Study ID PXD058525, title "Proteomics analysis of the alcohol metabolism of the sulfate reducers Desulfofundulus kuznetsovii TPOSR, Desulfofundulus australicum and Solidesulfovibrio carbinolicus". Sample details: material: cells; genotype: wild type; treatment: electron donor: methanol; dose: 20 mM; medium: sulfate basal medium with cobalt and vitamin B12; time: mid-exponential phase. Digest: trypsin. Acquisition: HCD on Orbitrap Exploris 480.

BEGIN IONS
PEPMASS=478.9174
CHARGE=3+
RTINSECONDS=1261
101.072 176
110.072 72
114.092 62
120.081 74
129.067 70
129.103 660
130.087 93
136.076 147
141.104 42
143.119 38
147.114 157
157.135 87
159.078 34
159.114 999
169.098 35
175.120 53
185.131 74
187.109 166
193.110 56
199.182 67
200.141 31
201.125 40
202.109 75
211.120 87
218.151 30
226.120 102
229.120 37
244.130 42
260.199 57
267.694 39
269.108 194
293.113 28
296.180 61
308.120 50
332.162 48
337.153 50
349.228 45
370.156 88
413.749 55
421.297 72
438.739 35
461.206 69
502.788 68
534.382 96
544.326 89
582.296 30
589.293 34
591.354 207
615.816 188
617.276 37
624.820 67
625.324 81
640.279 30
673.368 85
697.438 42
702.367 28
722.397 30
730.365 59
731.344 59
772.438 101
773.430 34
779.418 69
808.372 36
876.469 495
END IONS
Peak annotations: y1 147.114, y2 260.199, y5 591.354, y5^2 296.180, y6 722.397, y7 779.418, y8 876.469, y8^2 438.739, y9^2 502.788, y11^2 624.820, b2 187.109, y1-H2O 129.103, y1-NH3 130.087, y11-H2O^2 615.816, b2-H2O 169.098, a2 159.114, VE-CO internal 201.125, VE internal 229.120, DK internal 244.130, PAY internal 332.162, PGMPAY internal 617.276, Imm-Y 136.076, y11^2 13C 625.324
First choice: SVEDKPGMPAYLK (very strong)
Mods: none
Chemical formula: C64H103N15O20S
Theoretical neutral mass: 1433.7225 Da
Error: +5.5 ppm
Explained intensity: 59%
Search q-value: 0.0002
Protein: D-lactate dehydrogenase (cytochrome) (C3Y92_11995, A0A4P6HL31)
Position in protein: 317-329
Precursor neutral mass: 1433.730 Da